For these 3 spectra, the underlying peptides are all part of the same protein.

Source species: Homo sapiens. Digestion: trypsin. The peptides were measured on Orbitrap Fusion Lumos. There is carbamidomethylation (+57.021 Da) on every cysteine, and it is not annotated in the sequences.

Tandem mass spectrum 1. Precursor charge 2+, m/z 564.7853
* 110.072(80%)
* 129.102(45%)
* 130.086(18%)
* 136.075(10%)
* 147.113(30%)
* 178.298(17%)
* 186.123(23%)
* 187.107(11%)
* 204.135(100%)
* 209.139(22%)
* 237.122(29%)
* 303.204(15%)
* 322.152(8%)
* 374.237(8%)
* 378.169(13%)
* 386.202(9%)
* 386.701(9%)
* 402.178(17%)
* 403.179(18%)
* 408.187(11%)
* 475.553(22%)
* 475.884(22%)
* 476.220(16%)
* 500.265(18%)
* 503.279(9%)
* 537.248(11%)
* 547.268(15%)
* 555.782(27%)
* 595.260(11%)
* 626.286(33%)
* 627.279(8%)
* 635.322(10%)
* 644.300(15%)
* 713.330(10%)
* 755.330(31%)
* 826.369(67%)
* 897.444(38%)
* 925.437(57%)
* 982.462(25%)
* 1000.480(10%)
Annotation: y1 +K 147.113; y2 +G 204.135; y3 +V 303.204; y4 +A 374.237; y5 +E 503.279; y9^2 500.265; b5 626.286; b6 +E 755.330; b6^2 378.169; b7 +A 826.369; b8 +V 925.437; b9 +G 982.462; y1-H2O 129.102; y1-NH3 130.086; y2-H2O 186.123; y2-NH3 187.107; a8 897.444; precursor-H2O^2 555.782
Possible sequences:
  ERQPDEAVGK: 99%

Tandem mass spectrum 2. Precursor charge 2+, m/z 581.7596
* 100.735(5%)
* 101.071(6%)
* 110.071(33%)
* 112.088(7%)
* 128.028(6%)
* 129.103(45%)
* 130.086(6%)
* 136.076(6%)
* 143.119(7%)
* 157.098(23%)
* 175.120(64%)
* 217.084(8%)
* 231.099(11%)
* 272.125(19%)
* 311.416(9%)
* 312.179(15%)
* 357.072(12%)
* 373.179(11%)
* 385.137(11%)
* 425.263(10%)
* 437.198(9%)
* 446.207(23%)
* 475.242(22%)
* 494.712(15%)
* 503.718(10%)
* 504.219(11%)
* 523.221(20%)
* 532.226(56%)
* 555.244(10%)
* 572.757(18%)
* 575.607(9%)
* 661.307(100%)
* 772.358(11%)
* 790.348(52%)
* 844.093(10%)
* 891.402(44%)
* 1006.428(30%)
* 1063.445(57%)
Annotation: y1 +R 175.120; y2 +H 312.179; y3 +Y 475.242; y5 +GE 661.307; y6 +E 790.348; y7 +T 891.402; y7^2 446.207; y8 +D 1006.428; y8^2 503.718; y9 +G 1063.445; y9^2 532.226; b2 +VG 157.098; b3 +D 272.125; b4 +T 373.179; b9^2 494.712; y7-H2O^2 437.198; y9-H2O^2 523.221; a2 129.103; precursor-H2O^2 572.757; DT internal 217.084; TE internal 231.099; Imm-H 110.071; Imm-R-NH3 112.088; Imm-Y 136.076; y8^2 isotope 504.219
Possible sequences:
  VGDTEGEYHR: 99%

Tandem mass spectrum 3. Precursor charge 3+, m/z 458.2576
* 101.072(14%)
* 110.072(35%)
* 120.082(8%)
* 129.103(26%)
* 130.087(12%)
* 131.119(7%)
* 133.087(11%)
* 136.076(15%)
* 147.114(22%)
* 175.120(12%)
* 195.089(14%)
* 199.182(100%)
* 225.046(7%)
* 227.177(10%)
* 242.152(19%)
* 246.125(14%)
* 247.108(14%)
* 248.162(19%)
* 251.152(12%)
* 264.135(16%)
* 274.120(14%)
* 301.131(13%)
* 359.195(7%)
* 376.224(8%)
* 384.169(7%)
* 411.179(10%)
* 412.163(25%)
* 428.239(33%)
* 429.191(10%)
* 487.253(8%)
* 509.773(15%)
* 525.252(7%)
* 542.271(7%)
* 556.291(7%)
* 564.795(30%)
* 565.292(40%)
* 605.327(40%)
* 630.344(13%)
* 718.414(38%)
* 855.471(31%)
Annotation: y1 +K 147.114; y2 +T 248.162; y3 +Q 376.224; y5 +TQ 605.327; y6 +L 718.414; y7 +H 855.471; y7^2 428.239; y8^2 +Y 509.773; y10^2 +IQ 630.344; b2 +LI 227.177; y1-H2O 129.103; y1-NH3 130.087; y3-NH3 359.195; y4-NH3 487.253; y9-H2O^2 564.795; y9-NH3^2 565.292; a2 199.182; IQ internal 242.152; HL internal 251.152; YH internal 301.131; QYH internal 429.191; Imm-Q 101.072; Imm-H 110.072; Imm-Y 136.076
Possible sequences:
  LIQYHLTQQTK: 99%

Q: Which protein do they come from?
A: A-kinase anchor protein 4 (AKAP4, Q5JQC9).

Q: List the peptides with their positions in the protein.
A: VGDTEGEYHR (140-149), LIQYHLTQQTK (551-561), ERQPDEAVGK (831-840).

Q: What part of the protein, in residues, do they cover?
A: A total of 31 of 854 residues (4%).